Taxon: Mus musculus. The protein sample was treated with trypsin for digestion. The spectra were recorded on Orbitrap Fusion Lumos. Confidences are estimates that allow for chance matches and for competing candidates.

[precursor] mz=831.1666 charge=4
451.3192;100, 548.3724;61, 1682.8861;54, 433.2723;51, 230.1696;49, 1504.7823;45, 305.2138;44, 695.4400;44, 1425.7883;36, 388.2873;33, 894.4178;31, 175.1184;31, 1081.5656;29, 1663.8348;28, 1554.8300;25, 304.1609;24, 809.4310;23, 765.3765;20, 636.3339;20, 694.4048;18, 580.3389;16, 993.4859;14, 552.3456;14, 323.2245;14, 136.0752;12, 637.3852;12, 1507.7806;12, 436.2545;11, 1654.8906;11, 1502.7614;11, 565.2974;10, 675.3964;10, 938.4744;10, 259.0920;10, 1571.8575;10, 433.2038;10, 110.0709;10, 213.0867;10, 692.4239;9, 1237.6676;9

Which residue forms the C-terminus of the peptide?
K (lysine).

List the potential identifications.
[TMTpro]-MEAEEVK[TMTpro]EQINEDTEEDGGEK[TMTpro]
Confidence in the match: near certain, 99%
Other contenders: none found

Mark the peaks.
451.3192 [y1]; 637.3852 [y3]; 694.4048 [y4]; 809.4310 [y5]; 938.4744 [y6]; 436.2545 [b1]; 565.2974 [b2]; 636.3339 [b3]; 765.3765 [b4]; 894.4178 [b5]; 993.4859 [b6]; 1425.7883 [b7]; 1554.8300 [b8]; 1682.8861 [b9]; 1654.8906 [a9]; 305.2138 [whole tag]